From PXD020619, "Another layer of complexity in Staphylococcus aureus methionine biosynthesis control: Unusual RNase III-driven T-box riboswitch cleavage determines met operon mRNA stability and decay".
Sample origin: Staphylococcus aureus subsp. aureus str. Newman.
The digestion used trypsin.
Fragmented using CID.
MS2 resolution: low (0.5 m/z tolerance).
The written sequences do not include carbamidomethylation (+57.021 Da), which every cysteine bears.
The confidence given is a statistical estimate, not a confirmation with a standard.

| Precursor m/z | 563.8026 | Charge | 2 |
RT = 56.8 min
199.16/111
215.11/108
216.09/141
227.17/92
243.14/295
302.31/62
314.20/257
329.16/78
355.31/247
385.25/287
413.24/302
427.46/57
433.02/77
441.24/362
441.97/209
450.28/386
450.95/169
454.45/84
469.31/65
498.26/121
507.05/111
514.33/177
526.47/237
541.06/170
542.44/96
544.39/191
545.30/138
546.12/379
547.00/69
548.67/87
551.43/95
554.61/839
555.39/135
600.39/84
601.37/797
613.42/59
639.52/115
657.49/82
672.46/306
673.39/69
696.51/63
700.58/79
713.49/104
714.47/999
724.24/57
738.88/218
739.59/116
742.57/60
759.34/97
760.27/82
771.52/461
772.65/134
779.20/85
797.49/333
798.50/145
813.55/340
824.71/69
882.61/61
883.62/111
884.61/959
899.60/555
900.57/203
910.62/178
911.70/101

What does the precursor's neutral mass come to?
The m/z less the proton mass (1.00728), all multiplied by 2, is 1125.591 Da.

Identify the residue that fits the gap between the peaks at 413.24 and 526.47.
Delta = 113.23; match: leucine or isoleucine (L/I) (residue mass 113.08).

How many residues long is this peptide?
Residue count: 10.

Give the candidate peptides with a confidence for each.
IEAVLSEAER[Label:13C(6)15N(4)], 0.99

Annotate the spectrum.
| m/z | ion |
|---|---|
| 243.14 | b2 |
| 314.20 | y2 or b3 |
| 385.25 | y3 |
| 413.24 | b4 |
| 514.33 | y4 |
| 526.47 | b5 |
| 554.61 | parent-H2O++ |
| 601.37 | y5 |
| 613.42 | b6 |
| 696.51 | y6-H2O |
| 714.47 | y6 |
| 742.57 | b7 |
| 813.55 | y7 |
| 884.61 | y8 |